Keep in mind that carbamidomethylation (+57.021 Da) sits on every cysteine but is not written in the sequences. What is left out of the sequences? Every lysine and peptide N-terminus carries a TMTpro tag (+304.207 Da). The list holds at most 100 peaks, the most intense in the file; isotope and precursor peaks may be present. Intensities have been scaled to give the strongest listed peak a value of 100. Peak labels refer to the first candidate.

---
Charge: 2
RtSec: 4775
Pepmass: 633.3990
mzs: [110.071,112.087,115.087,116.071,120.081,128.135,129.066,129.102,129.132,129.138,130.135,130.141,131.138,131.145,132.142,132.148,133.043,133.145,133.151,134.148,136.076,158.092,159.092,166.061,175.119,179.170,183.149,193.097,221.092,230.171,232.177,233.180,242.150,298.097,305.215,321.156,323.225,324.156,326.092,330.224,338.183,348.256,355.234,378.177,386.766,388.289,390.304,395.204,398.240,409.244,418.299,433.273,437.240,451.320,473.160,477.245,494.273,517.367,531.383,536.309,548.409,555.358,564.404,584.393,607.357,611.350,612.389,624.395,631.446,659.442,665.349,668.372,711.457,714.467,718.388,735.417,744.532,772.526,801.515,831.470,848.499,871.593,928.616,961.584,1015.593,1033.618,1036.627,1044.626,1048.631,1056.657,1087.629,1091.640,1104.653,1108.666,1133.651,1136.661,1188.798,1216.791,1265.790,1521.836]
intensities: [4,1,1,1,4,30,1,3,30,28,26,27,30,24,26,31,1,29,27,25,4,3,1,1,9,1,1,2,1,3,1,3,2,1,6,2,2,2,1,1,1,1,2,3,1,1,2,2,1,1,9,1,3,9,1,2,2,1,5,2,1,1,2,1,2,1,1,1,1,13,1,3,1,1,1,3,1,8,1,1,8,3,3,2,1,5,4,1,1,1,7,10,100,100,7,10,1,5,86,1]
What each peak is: 112.09 is R-NH3 immonium; 128.14 is reporter ion; 129.13 is reporter ion; 129.14 is reporter ion; 130.14 is reporter ion; 130.14 is reporter ion; 131.14 is reporter ion; 131.15 is reporter ion; 132.14 is reporter ion; 132.15 is reporter ion; 133.15 is reporter ion; 133.15 is reporter ion; 134.15 is reporter ion; 136.08 is Y immonium; 158.09 is y(1)-NH3; 175.12 is y(1); 305.22 is intact tag; 321.16 is y(2)-NH3; 338.18 is y(2); 378.18 is y(3)-NH3; 390.30 is a(1); 395.20 is y(3); 418.30 is b(1); 477.25 is y(4)-NH3; 494.27 is y(4); 531.38 is b(2); 607.36 is y(5); 624.40 is prec-H2O++; 631.45 is a(3); 659.44 is b(3); 718.39 is y(6)-NH3; 735.42 is y(6); 744.53 is a(4); 772.53 is b(4); 831.47 is y(7)-NH3; 848.50 is y(7); 871.59 is b(5); 928.62 is b(6); 1265.79 is prec
Sequence: LLQIVGYR (confidence 0.99)
Modifications: only the fixed ones
Precursor mass error: +0.5 ppm
Backbone bonds with an ion: 7 of 7
Species: Rattus norvegicus
Observed mass: 1264.783 Da
Order taken from the database: none

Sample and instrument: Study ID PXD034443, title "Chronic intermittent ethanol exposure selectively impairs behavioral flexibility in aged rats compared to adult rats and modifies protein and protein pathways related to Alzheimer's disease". Source organism: Rattus norvegicus. The sample: material: hippocampus; time: aged (70 weeks old at start); tmt mix: ethanol gavage and water gavage rats; fraction: 1. Peptides were produced with trypsin as the protease. Run on Q Exactive HF.